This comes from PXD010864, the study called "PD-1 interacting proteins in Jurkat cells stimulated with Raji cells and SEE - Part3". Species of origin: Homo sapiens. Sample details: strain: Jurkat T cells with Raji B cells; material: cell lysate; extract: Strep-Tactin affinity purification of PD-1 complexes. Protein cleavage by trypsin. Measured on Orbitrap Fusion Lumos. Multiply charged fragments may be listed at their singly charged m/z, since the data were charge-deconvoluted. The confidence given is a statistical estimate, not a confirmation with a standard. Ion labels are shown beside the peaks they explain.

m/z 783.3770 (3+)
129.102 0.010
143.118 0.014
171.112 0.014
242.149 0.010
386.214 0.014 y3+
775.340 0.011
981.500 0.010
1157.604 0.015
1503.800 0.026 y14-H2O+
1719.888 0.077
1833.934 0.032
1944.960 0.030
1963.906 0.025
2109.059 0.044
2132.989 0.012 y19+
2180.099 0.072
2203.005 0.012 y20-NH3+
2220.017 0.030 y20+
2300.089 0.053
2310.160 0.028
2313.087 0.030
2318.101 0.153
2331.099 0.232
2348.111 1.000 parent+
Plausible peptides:
#1 KSESEVEEAAAIIAQRPDNPR plus a calcium ion in place of two protons (+37.947 Da), site not determined (40%)